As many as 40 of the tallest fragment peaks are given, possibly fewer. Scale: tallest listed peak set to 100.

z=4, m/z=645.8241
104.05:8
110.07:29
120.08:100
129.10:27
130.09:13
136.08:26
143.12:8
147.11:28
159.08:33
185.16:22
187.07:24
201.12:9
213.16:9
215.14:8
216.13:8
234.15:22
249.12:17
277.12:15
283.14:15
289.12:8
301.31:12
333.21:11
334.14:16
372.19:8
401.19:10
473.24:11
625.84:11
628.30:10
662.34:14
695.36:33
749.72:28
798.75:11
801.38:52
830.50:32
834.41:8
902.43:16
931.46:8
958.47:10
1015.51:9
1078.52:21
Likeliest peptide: DAFYVTRTTGMSPEGHPTSLVVSK (confidence 90%)
Chemical formula: C113H178N30O37S
Error: -0.7 ppm
Explained intensity: 68%
Cleavages seen: 9 of 23
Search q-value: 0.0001
Protein's organism: Mus musculus
Observed mass: 2579.267 Da
What each peak is:
104.05:8 "immonium M"
110.07:29 "immonium H"
120.08:100 "immonium F"
129.10:27 "y1-H2O"
130.09:13 "y1-NH3"
136.08:26 "immonium Y"
143.12:8 "n/a"
147.11:28 "y1"
159.08:33 "a2"
185.16:22 "internal-LV-CO"
187.07:24 "b2"
201.12:9 "internal-VT"
213.16:9 "internal-LV"
215.14:8 "n/a"
216.13:8 "y2-H2O"
234.15:22 "y2"
249.12:17 "n/a"
277.12:15 "n/a"
283.14:15 "n/a"
289.12:8 "n/a"
301.31:12 "n/a"
333.21:11 "y3"
334.14:16 "b3"
372.19:8 "n/a"
401.19:10 "n/a"
473.24:11 "n/a"
625.84:11 "y12^2"
628.30:10 "n/a"
662.34:14 "y19^3"
695.36:33 "y20^3"
749.72:28 "y21^3"
798.75:11 "y22^3"
801.38:52 "n/a"
830.50:32 "y8"
834.41:8 "n/a"
902.43:16 "n/a"
931.46:8 "n/a"
958.47:10 "n/a"
1015.51:9 "n/a"
1078.52:21 "n/a"

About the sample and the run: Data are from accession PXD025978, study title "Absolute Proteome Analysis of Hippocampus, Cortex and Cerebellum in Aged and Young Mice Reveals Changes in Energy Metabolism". Material from Mus musculus was analysed. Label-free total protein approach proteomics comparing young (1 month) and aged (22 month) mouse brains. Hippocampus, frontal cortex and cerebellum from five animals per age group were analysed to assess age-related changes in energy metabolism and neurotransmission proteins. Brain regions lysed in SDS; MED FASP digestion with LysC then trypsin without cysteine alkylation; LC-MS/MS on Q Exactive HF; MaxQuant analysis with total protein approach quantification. Proteins were subjected to digestion with trypsin. Recorded with HCD fragmentation (instrument: Q Exactive HF).